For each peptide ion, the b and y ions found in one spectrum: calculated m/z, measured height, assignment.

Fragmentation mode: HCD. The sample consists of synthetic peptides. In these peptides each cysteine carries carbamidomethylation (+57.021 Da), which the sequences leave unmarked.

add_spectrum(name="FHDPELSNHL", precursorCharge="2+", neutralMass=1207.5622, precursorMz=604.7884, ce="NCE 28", mz_values=[132.10, 269.16, 285.13, 383.20, 400.16, 470.24, 531.25, 539.24, 583.32, 626.26, 712.36, 739.34, 809.42, 826.37, 924.44, 940.42, 1061.50], intensity_values=[1, 12, 100, 5, 76, 9, 47, 14, 9, 2, 3, 4, 100, 2, 67, 13, 2], label=["y1", "y2", "b2", "y3", "b3", "y4", "y9++", "b9++", "y5", "b5", "y6", "b6", "y7", "b7", "y8", "b8", "y9"])

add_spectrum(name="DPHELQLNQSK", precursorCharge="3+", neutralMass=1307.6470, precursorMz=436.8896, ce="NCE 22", mz_values=[147.11, 234.14, 238.63, 295.17, 359.20, 360.67, 362.20, 417.21, 474.23, 476.25, 479.19, 589.33, 592.27, 597.32, 717.39, 720.33], intensity_values=[16, 11, 7, 17, 6, 46, 17, 28, 6, 91, 20, 100, 34, 8, 8, 34], label=["y1", "y2", "y4++", "y5++", "y6++", "b6++", "y3", "b7++", "b8++", "y4", "b4", "y5", "b5", "y10++", "y6", "b6"])

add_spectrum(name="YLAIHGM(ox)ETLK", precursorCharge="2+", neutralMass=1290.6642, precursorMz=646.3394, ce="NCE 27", mz_values=[147.11, 260.20, 277.15, 348.19, 361.24, 416.21, 461.28, 466.22, 472.75, 490.29, 508.27, 516.74, 564.81, 598.33, 637.32, 655.36, 694.34, 802.39, 831.40, 931.43, 944.49, 1015.52, 1032.48, 1145.57], intensity_values=[19, 8, 68, 100, 8, 41, 12, 1, 30, 3, 88, 3, 26, 24, 27, 3, 59, 2, 91, 4, 21, 39, 5, 7], label=["y1", "y2", "b2", "b3", "y3", "y7++", "b4", "b8++", "y8++", "y4", "y9++", "b9++", "y10++", "b5", "y5", "b6", "y6", "b7", "y7", "b8", "y8", "y9", "b9", "b10"])

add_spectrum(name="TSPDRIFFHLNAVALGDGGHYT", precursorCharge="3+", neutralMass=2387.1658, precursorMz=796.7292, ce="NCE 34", mz_values=[120.07, 189.09, 283.13, 286.14, 420.19, 534.23, 551.28, 607.82, 664.84, 700.36, 706.28, 749.89, 785.41, 817.42, 819.36, 890.40, 927.98, 964.49, 1060.51, 1101.55, 1174.55], intensity_values=[21, 14, 13, 10, 12, 14, 75, 40, 93, 83, 23, 37, 49, 21, 19, 23, 13, 100, 15, 22, 11], label=["y1", "b2", "y2", "b3", "y3", "y5", "b9++", "b10++", "b11++", "b12++", "y7", "b13++", "b14++", "b7", "y8", "y9", "b17++", "b8", "y11", "b9", "y12"])

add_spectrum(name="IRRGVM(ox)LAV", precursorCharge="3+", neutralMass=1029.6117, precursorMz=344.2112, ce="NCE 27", mz_values=[118.09, 189.12, 291.70, 365.21, 421.76, 457.27, 842.50], intensity_values=[28, 5, 31, 100, 58, 38, 1], label=["y1", "y2", "b5++", "b6++", "b7++", "b8++", "b7"])

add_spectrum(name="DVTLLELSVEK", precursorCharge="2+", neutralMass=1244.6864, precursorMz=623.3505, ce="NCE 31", mz_values=[147.11, 215.10, 276.16, 316.15, 375.22, 409.24, 429.23, 462.26, 465.78, 542.32, 575.34, 671.36, 704.38, 817.47, 930.55, 1031.60], intensity_values=[7, 44, 12, 40, 10, 1, 13, 27, 1, 6, 26, 4, 53, 100, 37, 63], label=["y1", "b2", "y2", "b3", "y3", "y7++", "b4", "y4", "y8++", "b5", "y5", "b6", "y6", "y7", "y8", "y9"])

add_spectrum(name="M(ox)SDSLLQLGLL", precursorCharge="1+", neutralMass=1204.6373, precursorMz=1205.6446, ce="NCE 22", mz_values=[543.35, 550.22, 656.43, 663.30, 791.36, 856.55, 904.44, 961.47, 1074.55], intensity_values=[25, 7, 14, 21, 50, 4, 98, 40, 100], label=["y5", "b5", "y6", "b6", "b7", "y8", "b8", "b9", "b10"])

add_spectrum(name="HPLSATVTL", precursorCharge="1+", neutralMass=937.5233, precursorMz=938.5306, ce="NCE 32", mz_values=[235.12, 348.20, 506.27, 607.32, 706.39, 801.47, 807.44], intensity_values=[100, 21, 13, 20, 27, 10, 11], label=["b2", "b3", "b5", "b6", "b7", "y8", "b8"])

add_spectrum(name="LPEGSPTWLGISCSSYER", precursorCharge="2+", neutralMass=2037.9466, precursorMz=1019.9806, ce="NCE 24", mz_values=[175.12, 211.14, 340.19, 397.21, 484.24, 641.29, 682.34, 778.36, 801.32, 821.88, 850.39, 868.42, 888.35, 963.44, 981.50, 1001.44, 1038.53, 1058.46, 1151.61, 1171.54, 1357.62, 1555.72, 1699.77], intensity_values=[19, 16, 12, 19, 48, 8, 9, 30, 14, 8, 8, 18, 41, 65, 24, 8, 10, 100, 19, 48, 16, 74, 10], label=["y1", "b2", "b3", "b4", "b5", "y5", "b7", "y13++", "y6", "y14++", "y15++", "b8", "y7", "y17++", "b9", "y8", "b10", "y9", "b11", "y10", "y11", "y13", "y15"])

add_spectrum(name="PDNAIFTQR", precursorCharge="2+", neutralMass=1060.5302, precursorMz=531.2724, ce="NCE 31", mz_values=[175.12, 213.09, 303.18, 327.13, 398.17, 404.23, 511.25, 551.29, 664.38, 735.41, 849.46, 964.48], intensity_values=[30, 50, 8, 37, 58, 22, 15, 100, 58, 37, 65, 59], label=["y1", "b2", "y2", "b3", "b4", "y3", "b5", "y4", "y5", "y6", "y7", "y8"])

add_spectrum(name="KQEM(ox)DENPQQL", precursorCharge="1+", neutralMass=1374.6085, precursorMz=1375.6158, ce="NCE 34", mz_values=[260.16, 386.20, 485.27, 533.24, 599.31, 648.27, 777.31, 891.35, 988.40, 1116.46, 1244.52], intensity_values=[9, 6, 56, 6, 17, 29, 29, 100, 10, 16, 18], label=["y2", "b3", "y4", "b4", "y5", "b5", "b6", "b7", "b8", "b9", "b10"])

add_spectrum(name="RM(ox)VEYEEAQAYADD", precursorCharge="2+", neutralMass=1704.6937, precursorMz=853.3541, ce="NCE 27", mz_values=[134.04, 249.07, 320.11, 403.21, 477.21, 483.17, 512.72, 532.25, 554.21, 576.75, 612.27, 682.27, 693.80, 695.32, 729.32, 753.30, 824.36, 953.40, 1024.44, 1152.50, 1223.54, 1386.60, 1457.64], intensity_values=[3, 23, 21, 3, 23, 22, 46, 9, 9, 51, 100, 4, 7, 9, 4, 2, 15, 29, 24, 32, 58, 14, 2], label=["y1", "y2", "y3", "b3", "b7++", "y4", "b8++", "b4", "y5", "b9++", "b10++", "y6", "b11++", "b5", "b12++", "y7", "b6", "b7", "b8", "b9", "b10", "b11", "b12"])

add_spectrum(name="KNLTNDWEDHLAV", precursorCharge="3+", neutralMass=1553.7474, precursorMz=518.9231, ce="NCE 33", mz_values=[118.09, 189.12, 220.14, 243.15, 302.21, 343.68, 356.23, 439.27, 457.28, 554.29, 571.32, 627.28, 683.34, 683.82, 686.35, 719.34, 869.42, 872.43, 1098.49, 1116.50], intensity_values=[100, 23, 5, 11, 1, 2, 18, 21, 14, 29, 11, 47, 39, 15, 70, 11, 6, 5, 2, 10], label=["y1", "y2", "y4++", "b2", "y3", "b6++", "b3", "y4", "b4", "y5", "b5", "b10++", "y6", "b11++", "b6", "b12++", "y7", "b7", "y9", "b9"])